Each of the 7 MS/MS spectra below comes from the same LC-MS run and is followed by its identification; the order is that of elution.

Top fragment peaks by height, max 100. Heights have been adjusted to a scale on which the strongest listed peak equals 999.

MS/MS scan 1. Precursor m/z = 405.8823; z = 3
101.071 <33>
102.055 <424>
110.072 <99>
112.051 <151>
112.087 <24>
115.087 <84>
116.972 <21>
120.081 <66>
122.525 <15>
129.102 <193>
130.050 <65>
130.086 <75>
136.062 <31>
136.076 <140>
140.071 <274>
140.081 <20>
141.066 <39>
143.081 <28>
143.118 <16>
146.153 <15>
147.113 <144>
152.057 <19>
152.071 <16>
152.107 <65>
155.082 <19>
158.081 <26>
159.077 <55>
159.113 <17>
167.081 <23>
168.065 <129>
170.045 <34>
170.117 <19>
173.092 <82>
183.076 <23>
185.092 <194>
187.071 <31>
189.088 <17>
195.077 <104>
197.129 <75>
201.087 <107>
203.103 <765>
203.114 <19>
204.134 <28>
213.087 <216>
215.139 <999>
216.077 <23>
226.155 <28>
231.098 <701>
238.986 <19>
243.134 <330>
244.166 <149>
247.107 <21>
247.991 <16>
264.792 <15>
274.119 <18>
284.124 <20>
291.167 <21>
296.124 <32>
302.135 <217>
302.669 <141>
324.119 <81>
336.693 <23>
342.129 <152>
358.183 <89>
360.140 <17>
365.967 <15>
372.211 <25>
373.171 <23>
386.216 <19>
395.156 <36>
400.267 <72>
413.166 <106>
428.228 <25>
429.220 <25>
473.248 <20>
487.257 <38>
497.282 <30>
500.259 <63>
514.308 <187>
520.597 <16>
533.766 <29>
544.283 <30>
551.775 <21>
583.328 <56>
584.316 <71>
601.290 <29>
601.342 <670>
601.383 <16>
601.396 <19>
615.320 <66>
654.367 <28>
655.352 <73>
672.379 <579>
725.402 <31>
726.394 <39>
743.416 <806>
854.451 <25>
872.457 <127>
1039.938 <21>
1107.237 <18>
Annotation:
  147.11 y1
  244.17 y2
  400.27 y3
  514.31 y4
  601.34 y5
  672.38 y6
  336.69 y6^2+
  743.42 y7
  372.21 y7^2+
  872.46 y8
  487.26 y9^2+
  551.78 y10^2+
  243.13 b2
  129.10 y1-18
  130.09 y1-17
  226.16 y2-18
  497.28 y4-17
  583.33 y5-18
  584.32 y5-17
  654.37 y6-18
  655.35 y6-17
  725.40 y7-18
  726.39 y7-17
  854.45 y8-18
  215.14 a2
  115.09 internal AA-28
  141.07 internal AS-18
  143.08 internal AA
  159.08 internal AS
  173.09 internal EA-28
  183.08 internal EA-18
  201.09 internal EA
  203.10 internal ET-28
  213.09 internal ET-18
  231.10 internal ET
  284.12 internal TEA-18
  302.14 internal TEA
  342.13 internal ETE-18
  358.18 internal SNR
  360.14 internal ETE
  373.17 internal TEAA
  429.22 internal ASNR
  102.06 imm. E
  112.09 imm. R-17
First choice: LETEAASNRPK (confident, 99%)
Molecular formula: C50H86N16O19; Calculated monoisotopic mass: 1214.6255 Da; Precursor mass error: -0.4 ppm; Order not shown by the fragments: none

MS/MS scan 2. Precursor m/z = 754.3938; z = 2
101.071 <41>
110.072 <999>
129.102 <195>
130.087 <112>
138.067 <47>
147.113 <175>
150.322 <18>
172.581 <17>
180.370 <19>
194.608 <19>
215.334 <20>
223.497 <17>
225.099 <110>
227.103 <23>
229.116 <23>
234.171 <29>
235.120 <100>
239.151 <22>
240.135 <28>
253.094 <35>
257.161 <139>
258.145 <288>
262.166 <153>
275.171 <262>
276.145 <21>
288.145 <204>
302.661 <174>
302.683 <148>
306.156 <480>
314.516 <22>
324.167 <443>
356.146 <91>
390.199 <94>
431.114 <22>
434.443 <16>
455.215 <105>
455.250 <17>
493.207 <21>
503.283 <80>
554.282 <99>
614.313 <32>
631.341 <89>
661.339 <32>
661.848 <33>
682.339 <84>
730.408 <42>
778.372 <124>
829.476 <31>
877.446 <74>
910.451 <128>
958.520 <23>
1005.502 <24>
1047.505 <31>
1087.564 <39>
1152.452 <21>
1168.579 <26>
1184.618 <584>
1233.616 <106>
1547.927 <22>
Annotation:
  147.11 y1
  275.17 y2
  390.20 y3
  503.28 y4
  631.34 y5
  730.41 y6
  829.48 y7
  958.52 y8
  1087.56 y9
  1184.62 y10
  661.34 y11^2+
  324.17 b3
  778.37 b7
  877.45 b8
  1005.50 b9
  1233.62 b11
  129.10 y1-18
  130.09 y1-17
  257.16 y2-18
  258.15 y2-17
  614.31 y5-17
  306.16 b3-18
  225.10 internal SH
  227.10 internal PE
  229.12 internal EV
  235.12 internal HP
  356.15 internal PEE
  455.22 internal PEEV
  493.21 internal HPEE
  554.28 internal PEEVV
  682.34 internal PEEVVQ
  101.07 imm. Q
  110.07 imm. H
First choice: VSHPEEVVQLDQK (confident, 99%)
Molecular formula: C65H106N18O23; Calculated monoisotopic mass: 1506.7678 Da; Precursor mass error: +3.5 ppm; Order not shown by the fragments: V1-S2

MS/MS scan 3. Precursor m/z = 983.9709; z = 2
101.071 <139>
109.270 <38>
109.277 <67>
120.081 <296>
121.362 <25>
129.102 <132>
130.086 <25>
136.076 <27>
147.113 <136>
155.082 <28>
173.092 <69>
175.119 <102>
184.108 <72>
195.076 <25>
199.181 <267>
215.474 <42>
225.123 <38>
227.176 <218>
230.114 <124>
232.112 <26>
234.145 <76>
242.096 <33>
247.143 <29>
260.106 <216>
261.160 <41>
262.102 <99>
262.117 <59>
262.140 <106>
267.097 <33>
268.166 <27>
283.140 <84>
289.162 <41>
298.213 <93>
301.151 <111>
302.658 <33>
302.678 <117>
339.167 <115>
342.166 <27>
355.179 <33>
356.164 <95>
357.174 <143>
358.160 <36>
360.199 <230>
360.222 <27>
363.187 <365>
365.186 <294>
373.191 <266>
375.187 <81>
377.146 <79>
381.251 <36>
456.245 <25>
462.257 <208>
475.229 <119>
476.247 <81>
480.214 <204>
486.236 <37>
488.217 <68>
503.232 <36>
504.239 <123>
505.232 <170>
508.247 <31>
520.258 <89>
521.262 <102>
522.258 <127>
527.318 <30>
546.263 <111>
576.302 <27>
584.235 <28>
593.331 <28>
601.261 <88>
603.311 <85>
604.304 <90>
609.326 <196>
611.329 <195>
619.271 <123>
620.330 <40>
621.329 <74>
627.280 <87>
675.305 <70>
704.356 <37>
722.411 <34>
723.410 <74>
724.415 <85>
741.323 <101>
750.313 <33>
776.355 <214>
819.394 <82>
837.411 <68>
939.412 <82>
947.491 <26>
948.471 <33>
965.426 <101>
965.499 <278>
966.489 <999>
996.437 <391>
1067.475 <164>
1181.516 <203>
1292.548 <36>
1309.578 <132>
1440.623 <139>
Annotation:
  175.12 y1
  289.16 y2
  360.20 y3
  475.23 y4
  546.26 y5
  675.31 y6
  776.36 y7
  939.41 y8
  996.44 y9
  1067.48 y10
  1181.52 y11
  1309.58 y12
  1440.62 y13
  227.18 b2
  298.21 b3
  527.32 b5
  1292.55 y12-17
  381.25 b4-18
  199.18 a2
  283.14 internal ATQ-18
  301.15 internal ATQ
  101.07 imm. Q
  136.08 imm. Y
First choice: LIATQMQNAGYTEADANR (confident, 99%)
Molecular formula: C81H131N25O30S; Calculated monoisotopic mass: 1965.9214 Da; Precursor mass error: +3.0 ppm; Order not shown by the fragments: T4-Q5

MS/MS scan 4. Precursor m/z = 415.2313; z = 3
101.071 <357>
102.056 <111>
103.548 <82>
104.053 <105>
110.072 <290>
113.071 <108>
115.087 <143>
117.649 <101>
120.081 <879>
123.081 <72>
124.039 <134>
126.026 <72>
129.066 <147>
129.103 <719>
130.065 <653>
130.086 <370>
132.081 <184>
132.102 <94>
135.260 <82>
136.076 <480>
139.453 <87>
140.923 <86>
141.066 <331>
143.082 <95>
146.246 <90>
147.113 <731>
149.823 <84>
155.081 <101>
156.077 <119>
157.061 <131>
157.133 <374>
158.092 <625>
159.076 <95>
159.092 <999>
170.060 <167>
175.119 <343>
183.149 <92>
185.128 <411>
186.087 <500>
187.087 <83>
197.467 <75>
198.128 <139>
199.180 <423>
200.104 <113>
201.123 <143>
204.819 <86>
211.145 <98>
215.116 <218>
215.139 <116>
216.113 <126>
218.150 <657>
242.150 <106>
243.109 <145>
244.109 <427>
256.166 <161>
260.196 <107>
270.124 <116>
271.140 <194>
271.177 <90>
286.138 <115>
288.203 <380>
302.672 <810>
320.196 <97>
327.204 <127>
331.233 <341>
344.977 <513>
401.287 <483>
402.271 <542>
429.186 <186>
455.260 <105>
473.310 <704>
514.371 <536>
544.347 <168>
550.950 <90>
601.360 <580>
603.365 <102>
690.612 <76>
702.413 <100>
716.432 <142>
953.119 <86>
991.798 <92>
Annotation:
  147.11 y1
  218.15 y2
  331.23 y3
  402.27 y4
  473.31 y5
  544.35 y6
  601.36 y7
  702.41 y8
  186.09 b2
  243.11 b3
  429.19 b4
  129.10 y1-18
  130.09 y1-17
  201.12 y2-17
  158.09 a2
  215.12 a3
  200.10 internal GAA
  256.17 internal AAL
  271.14 internal GAAA
  327.20 internal AAAL
  159.09 imm. W
First choice: NAGWLTGAAALAK (confident, 99%)
Molecular formula: C56H90N16O16; Calculated monoisotopic mass: 1242.6721 Da; Precursor mass error: -0.0 ppm; Order not shown by the fragments: N1-A2

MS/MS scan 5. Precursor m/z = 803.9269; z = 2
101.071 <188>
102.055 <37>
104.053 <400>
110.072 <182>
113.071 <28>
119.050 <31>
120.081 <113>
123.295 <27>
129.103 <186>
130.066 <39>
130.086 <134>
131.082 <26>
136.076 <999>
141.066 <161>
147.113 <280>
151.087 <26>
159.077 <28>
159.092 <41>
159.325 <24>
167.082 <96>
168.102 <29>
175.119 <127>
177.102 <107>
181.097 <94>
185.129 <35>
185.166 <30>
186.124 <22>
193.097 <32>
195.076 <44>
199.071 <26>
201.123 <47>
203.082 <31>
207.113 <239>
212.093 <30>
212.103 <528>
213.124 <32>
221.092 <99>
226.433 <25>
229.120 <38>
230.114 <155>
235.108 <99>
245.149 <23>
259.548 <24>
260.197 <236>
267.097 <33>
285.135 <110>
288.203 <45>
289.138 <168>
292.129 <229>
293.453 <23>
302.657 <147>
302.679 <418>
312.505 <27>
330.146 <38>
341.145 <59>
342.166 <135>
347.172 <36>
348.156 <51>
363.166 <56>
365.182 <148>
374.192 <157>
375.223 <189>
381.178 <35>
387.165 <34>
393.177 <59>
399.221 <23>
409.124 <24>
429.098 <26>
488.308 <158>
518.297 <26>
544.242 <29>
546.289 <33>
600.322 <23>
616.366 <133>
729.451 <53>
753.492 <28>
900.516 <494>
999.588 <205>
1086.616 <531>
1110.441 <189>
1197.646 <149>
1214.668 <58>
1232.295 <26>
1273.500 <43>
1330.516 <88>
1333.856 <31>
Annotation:
  147.11 y1
  260.20 y2
  375.22 y3
  488.31 y4
  616.37 y5
  729.45 y6
  900.52 y8
  999.59 y9
  1086.62 y10
  1214.67 y11
  159.08 b2
  230.11 b3
  393.18 b4
  129.10 y1-18
  130.09 y1-17
  1197.65 y11-17
  141.07 b2-18
  212.10 b3-18
  131.08 a2
  365.18 a4
  201.12 internal LD-28
  207.11 internal AY-28
  229.12 internal LD
  235.11 internal AY
  292.13 internal YQ
  363.17 internal AYQ
  101.07 imm. Q
  136.08 imm. Y
First choice: GTAYQSVGNLQLDLK (confident, 99%)
Molecular formula: C70H115N19O24; Calculated monoisotopic mass: 1605.8362 Da; Precursor mass error: +1.9 ppm; Order not shown by the fragments: G1-T2, G8-N9

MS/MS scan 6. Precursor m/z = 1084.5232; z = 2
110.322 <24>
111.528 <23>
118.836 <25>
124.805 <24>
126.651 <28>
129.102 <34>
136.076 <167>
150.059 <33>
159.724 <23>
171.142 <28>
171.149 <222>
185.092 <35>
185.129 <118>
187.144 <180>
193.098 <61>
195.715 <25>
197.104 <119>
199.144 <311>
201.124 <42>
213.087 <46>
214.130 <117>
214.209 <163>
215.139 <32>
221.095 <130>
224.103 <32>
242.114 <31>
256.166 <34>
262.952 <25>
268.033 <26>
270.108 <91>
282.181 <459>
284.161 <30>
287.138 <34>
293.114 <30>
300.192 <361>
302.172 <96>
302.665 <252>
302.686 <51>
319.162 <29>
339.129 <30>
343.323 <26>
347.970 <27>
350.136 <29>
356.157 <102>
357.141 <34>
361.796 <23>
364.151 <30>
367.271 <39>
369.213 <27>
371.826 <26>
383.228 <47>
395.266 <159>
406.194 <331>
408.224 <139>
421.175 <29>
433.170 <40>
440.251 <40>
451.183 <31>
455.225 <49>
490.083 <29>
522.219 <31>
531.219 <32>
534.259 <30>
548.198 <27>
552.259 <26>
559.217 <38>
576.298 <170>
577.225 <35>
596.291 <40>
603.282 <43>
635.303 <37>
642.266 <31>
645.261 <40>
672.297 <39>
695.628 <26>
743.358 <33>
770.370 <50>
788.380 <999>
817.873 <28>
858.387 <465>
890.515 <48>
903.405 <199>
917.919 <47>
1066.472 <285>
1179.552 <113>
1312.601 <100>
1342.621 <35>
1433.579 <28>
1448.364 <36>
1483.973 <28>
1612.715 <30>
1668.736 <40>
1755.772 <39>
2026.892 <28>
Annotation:
  319.16 y3
  406.19 y4
  576.30 y6
  788.38 y8
  903.41 y9
  1066.47 y10
  1179.55 y11
  1342.62 y12
  1668.74 y16
  1755.77 y17
  199.14 b2
  300.19 b3
  129.10 y1-18
  770.37 y8-18
  282.18 b3-18
  395.27 b4-18
  171.15 a2
  185.09 internal PD-28
  187.14 internal TI-28
  201.12 internal VT
  213.09 internal PD
  215.14 internal TI
  224.10 internal SGP-18
  242.11 internal SGP
  270.11 internal GPD
  284.16 internal TIS-18
  302.17 internal TIS
  357.14 internal SGPD
  433.17 internal PDGY
  136.08 imm. Y
First choice: VVTISGPDGYIYDPDGISGDK (confident, 99%)
Molecular formula: C96H146N22O35; Calculated monoisotopic mass: 2167.0321 Da; Precursor mass error: -0.1 ppm; Order not shown by the fragments: G6-G9, P14-D15, G16-I17, G19-K21

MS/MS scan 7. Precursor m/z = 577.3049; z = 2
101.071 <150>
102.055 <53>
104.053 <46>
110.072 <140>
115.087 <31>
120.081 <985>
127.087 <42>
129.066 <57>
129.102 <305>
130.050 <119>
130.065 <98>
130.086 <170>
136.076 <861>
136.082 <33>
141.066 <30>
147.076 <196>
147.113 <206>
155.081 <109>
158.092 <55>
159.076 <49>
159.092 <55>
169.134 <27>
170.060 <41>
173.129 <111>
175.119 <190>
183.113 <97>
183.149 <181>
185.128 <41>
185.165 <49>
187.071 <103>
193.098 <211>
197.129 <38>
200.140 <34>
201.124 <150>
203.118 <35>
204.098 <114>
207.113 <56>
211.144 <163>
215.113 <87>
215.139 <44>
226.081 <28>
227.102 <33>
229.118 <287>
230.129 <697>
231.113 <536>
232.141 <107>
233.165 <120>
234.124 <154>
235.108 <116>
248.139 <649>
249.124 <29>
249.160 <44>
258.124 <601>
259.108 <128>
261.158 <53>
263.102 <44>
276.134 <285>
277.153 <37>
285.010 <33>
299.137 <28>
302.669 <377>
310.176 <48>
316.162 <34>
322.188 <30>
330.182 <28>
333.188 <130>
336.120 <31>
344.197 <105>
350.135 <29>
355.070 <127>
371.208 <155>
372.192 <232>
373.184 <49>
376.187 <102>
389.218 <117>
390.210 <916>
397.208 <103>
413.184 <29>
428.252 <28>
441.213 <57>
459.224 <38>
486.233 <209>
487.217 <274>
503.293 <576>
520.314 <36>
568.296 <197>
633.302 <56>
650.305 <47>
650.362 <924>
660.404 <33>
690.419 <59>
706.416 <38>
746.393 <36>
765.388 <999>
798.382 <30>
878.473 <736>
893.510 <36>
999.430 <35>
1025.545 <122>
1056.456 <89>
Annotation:
  175.12 y1
  232.14 y2
  333.19 y3
  390.21 y4
  503.29 y5
  650.36 y6
  765.39 y7
  878.47 y8
  1025.55 y9
  276.13 b2
  389.22 b3
  158.09 y1-17
  215.11 y2-17
  316.16 y3-17
  373.18 y4-17
  258.12 b2-18
  259.11 b2-17
  371.21 b3-18
  372.19 b3-17
  486.23 b4-18
  487.22 b4-17
  633.30 b5-18
  746.39 b6-18
  101.07 a1
  248.14 a2
  568.30 parent-18^2+
  141.07 internal GT-18
  159.08 internal GT
  201.12 internal ID-28
  229.12 internal ID
  233.17 internal FI-28
  235.11 internal DF-28
  261.16 internal FI
  263.10 internal DF
  376.19 internal FID
  120.08 imm. F
First choice: QFIDFLGTGR (confident, 99%)
Molecular formula: C53H80N14O15; Calculated monoisotopic mass: 1152.5928 Da; Precursor mass error: +2.2 ppm; Order not shown by the fragments: none

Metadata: Sample details: organism: mouse gut metagenome; material: faeces. Proteolytic enzyme: trypsin. MS2 spectra: HCD, acquired on Q Exactive HF.